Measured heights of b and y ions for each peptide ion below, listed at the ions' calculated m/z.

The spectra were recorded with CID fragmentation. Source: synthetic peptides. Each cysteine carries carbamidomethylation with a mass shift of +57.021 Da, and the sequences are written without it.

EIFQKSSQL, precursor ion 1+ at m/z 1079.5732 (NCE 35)
	(390.202 40) <b3>
	(518.261 130) <b4>
	(562.320 350) <y5>
	(646.356 190) <b5>
	(690.378 160) <y6>
	(733.388 400) <b6>
	(820.420 260) <b7>
	(837.446 589) <y7>
	(948.479 999) <b8>
	(950.531 100) <y8>

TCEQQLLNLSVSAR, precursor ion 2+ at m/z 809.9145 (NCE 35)
	(246.156 30) <y2>
	(262.086 60) <b2>
	(333.188 539) <y3>
	(391.128 70) <b3>
	(432.257 300) <y4>
	(519.289 999) <y5>
	(614.854 30) <y11²⁺>
	(632.373 360) <y6>
	(647.245 130) <b5>
	(679.375 40) <y12²⁺>
	(746.416 969) <y7>
	(759.391 40) <y13²⁺>
	(760.329 340) <b6>
	(859.500 749) <y8>
	(873.413 350) <b7>
	(972.584 440) <y9>
	(987.456 120) <b8>
	(1100.642 769) <y10>
	(1187.573 150) <b10>
	(1228.701 170) <y11>
	(1286.641 270) <b11>
	(1357.743 170) <y12>
	(1373.673 40) <b12>
	(1444.710 40) <b13>

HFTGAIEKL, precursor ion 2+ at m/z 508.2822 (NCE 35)
	(222.106 57) <b4²⁺>
	(257.624 195) <b5²⁺>
	(260.197 207) <y2>
	(285.135 586) <b2>
	(314.166 11) <b6²⁺>
	(315.695 23) <y6²⁺>
	(378.687 11) <b7²⁺>
	(386.182 57) <b3>
	(389.239 92) <y3>
	(442.735 333) <b8²⁺>
	(443.204 80) <b4>
	(502.324 23) <y4>
	(514.241 92) <b5>
	(573.361 11) <y5>
	(627.325 459) <b6>
	(630.382 103) <y6>
	(731.430 655) <y7>
	(756.367 999) <b7>
	(878.498 276) <y8>
	(884.462 103) <b8>

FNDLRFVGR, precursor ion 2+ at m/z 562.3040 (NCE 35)
	(175.119 30) <y1>
	(232.140 30) <y2>
	(262.119 20) <b2>
	(317.693 20) <y5²⁺>
	(331.209 20) <y3>
	(374.235 999) <y6²⁺>
	(377.146 30) <b3>
	(431.748 60) <y7²⁺>
	(478.277 120) <y4>
	(488.770 20) <y8²⁺>
	(646.331 30) <b5>
	(892.468 30) <b7>
	(949.489 50) <b8>

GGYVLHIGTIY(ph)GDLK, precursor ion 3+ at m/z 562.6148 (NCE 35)
	(260.197 380) <y2>
	(278.114 320) <b3>
	(314.166 20) <b6²⁺>
	(338.141 30) <y5²⁺>
	(370.708 20) <b7²⁺>
	(375.224 30) <y3>
	(377.182 300) <b4>
	(394.683 80) <y6²⁺>
	(399.219 70) <b8²⁺>
	(432.245 100) <y4>
	(445.207 210) <y7²⁺>
	(449.743 110) <b9²⁺>
	(473.718 80) <y8²⁺>
	(490.266 210) <b5>
	(506.285 270) <b10²⁺>
	(530.260 130) <y9²⁺>
	(598.789 220) <y10²⁺>
	(627.325 140) <b6>
	(655.331 579) <y11²⁺>
	(656.310 410) <b12²⁺>
	(675.275 280) <y5>
	(704.865 999) <y12²⁺>
	(713.824 300) <b13²⁺>
	(740.409 90) <b7>
	(770.366 60) <b14²⁺>
	(786.397 220) <y13²⁺>
	(788.359 60) <y6>
	(797.430 120) <b8>
	(814.908 30) <y14²⁺>
	(889.407 40) <y7>
	(898.478 80) <b9>
	(946.428 10) <y8>
	(1011.562 10) <b10>

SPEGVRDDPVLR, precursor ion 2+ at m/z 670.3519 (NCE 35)
	(484.324 999) <y4>
	(485.277 210) <y8²⁺>
	(513.788 120) <y9²⁺>
	(578.309 30) <y10²⁺>
	(599.351 60) <y5>
	(626.326 20) <b6>
	(714.378 10) <y6>
	(741.353 90) <b7>
	(856.380 969) <b8>
	(1052.501 20) <b10>
	(1165.585 40) <b11>

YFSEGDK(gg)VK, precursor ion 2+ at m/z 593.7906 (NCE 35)
	(246.181 20) <y2>
	(311.139 230) <b2>
	(398.171 70) <b3>
	(438.725 70) <y7²⁺>
	(488.319 110) <y3>
	(512.259 120) <y8²⁺>
	(527.214 50) <b4>
	(584.235 470) <b5>
	(603.346 40) <y4>
	(660.367 360) <y5>
	(699.262 40) <b6>
	(789.410 170) <y6>
	(876.442 999) <y7>
	(941.400 20) <b7>
	(1023.511 40) <y8>
	(1040.468 100) <b8>

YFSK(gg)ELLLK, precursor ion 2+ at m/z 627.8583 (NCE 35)
	(260.197 130) <y2>
	(311.139 150) <b2>
	(373.281 140) <y3>
	(398.171 50) <b3>
	(429.276 20) <y6²⁺>
	(472.792 350) <y7²⁺>
	(486.365 160) <y4>
	(546.327 280) <y8²⁺>
	(554.805 20) <b8²⁺>
	(615.408 250) <y5>
	(640.309 40) <b4>
	(769.352 90) <b5>
	(857.545 180) <y6>
	(882.436 130) <b6>
	(944.578 999) <y7>
	(995.520 230) <b7>
	(1091.646 70) <y8>
	(1108.604 310) <b8>

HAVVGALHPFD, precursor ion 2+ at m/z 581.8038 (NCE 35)
	(209.103 240) <b2>
	(281.113 70) <y2>
	(308.172 150) <b3>
	(378.166 679) <y3>
	(393.224 190) <b8²⁺>
	(407.240 140) <b4>
	(441.751 70) <b9²⁺>
	(464.262 40) <b5>
	(513.274 20) <y10²⁺>
	(515.225 480) <y4>
	(535.299 70) <b6>
	(628.309 50) <y5>
	(648.383 280) <b7>
	(699.346 40) <y6>
	(756.367 290) <y7>
	(785.442 999) <b8>
	(855.436 450) <y8>
	(954.504 559) <y9>
	(1025.542 170) <y10>
	(1029.563 20) <b10>

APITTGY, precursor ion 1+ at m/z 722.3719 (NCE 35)
	(239.103 100) <y2>
	(282.181 210) <b3>
	(340.150 70) <y3>
	(383.229 519) <b4>
	(441.198 669) <y4>
	(484.277 549) <b5>
	(541.298 999) <b6>
	(554.282 100) <y5>
	(651.335 230) <y6>

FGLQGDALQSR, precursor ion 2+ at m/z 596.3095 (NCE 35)
	(205.097 60) <b2>
	(262.151 130) <y2>
	(318.181 120) <b3>
	(373.693 30) <y7²⁺>
	(390.210 210) <y3>
	(437.723 110) <y8²⁺>
	(446.240 200) <b4>
	(494.265 230) <y9²⁺>
	(503.261 210) <b5>
	(522.775 100) <y10²⁺>
	(574.331 240) <y5>
	(618.288 70) <b6>
	(689.325 210) <b7>
	(746.379 999) <y7>
	(802.409 80) <b8>
	(874.438 370) <y8>
	(930.468 80) <b9>
	(987.522 20) <y9>
	(1017.500 10) <b10>
	(1044.543 40) <y10>

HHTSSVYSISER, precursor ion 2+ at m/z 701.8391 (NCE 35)
	(275.125 400) <b2>
	(376.173 30) <b3>
	(391.194 30) <y3>
	(427.224 10) <y7²⁺>
	(463.205 10) <b4>
	(504.278 30) <y4>
	(514.256 10) <y9²⁺>
	(550.237 10) <b5>
	(564.780 20) <y10²⁺>
	(591.310 50) <y5>
	(633.310 819) <y11²⁺>
	(649.305 40) <b6>
	(754.373 80) <y6>
	(812.369 20) <b7>
	(853.441 40) <y7>
	(940.473 80) <y8>
	(1012.485 20) <b9>
	(1027.505 300) <y9>
	(1128.553 999) <y10>
	(1228.559 40) <b11>
	(1265.612 40) <y11>

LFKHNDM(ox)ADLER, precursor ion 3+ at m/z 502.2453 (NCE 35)
	(175.119 94) <y1>
	(261.160 132) <b2>
	(304.162 57) <y2>
	(320.682 38) <b5²⁺>
	(375.676 94) <y6²⁺>
	(378.195 528) <b6²⁺>
	(417.246 358) <y3>
	(433.190 57) <y7²⁺>
	(451.713 113) <b7²⁺>
	(487.232 132) <b8²⁺>
	(490.211 207) <y8²⁺>
	(526.314 113) <b4>
	(532.273 377) <y4>
	(544.745 170) <b9²⁺>
	(558.741 641) <y9²⁺>
	(601.287 38) <b10²⁺>
	(603.310 396) <y5>
	(622.788 923) <y10²⁺>
	(640.357 57) <b5>
	(665.808 170) <b11²⁺>
	(696.322 999) <y11²⁺>
	(750.345 302) <y6>
	(755.383 75) <b6>
	(865.372 38) <y7>
	(979.415 57) <y8>
	(1116.474 38) <y9>

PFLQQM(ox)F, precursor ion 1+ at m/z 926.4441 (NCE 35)
	(313.122 70) <y2>
	(358.213 160) <b3>
	(441.180 470) <y3>
	(486.271 629) <b4>
	(569.239 270) <y4>
	(614.330 999) <b5>
	(682.323 490) <y5>
	(761.365 899) <b6>
	(829.391 80) <y6>